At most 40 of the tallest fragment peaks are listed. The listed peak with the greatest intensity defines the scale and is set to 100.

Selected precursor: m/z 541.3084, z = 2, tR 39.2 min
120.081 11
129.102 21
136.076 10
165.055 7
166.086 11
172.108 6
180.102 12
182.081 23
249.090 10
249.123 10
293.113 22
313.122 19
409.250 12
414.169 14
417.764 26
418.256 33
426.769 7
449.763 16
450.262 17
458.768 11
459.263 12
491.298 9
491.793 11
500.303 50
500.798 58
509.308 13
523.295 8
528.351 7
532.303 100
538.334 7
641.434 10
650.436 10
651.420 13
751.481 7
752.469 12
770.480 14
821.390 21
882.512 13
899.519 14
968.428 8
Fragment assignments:
mz,ion
166.086,y1 +F
313.122,y2 +M(ox)
414.169,y3 +T
882.512,y7
458.768,b8^2+
249.123,y2-CH4SO
538.334,b5-NH3
650.436,b6-H2O
651.420,b6-NH3
751.481,b7-H2O
752.469,b7-NH3
449.763,b8-H2O^2+
172.108,a2
509.308,parent-CH4SO^2+
532.303,parent-H2O^2+
249.090,int(TM(ox))
120.081,F immonium
450.262,b8-H2O^2+ isotope
Leading candidate: QAKKVITM(ox)F, 0.99
Mods: oxidation on M8
Elemental formula: C49H84N12O13S
Mass error: +1.9 ppm
Matched intensity: 43%
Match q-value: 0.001
Neutral mass: 1080.602 Da
Order not shown by the fragments: Q1-A2, K3-I6
Probable second peptide in the scan: KSKAIIEEY/2 at m/z 540.80, with y1 182.081, b5 528.351, b6 641.434, b7 770.480, b8 899.519

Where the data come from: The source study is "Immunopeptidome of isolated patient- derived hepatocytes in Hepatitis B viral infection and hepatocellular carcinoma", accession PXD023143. The biological material was derived from Homo sapiens. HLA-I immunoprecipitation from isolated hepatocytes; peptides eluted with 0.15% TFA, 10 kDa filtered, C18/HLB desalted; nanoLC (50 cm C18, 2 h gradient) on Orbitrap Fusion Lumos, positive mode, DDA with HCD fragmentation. Experimental condition: extract: HLA-I bound peptides (immunoprecipitation). No protease was used to prepare these peptides. The measurements used Orbitrap Fusion Lumos as the mass spectrometer and HCD for fragmentation.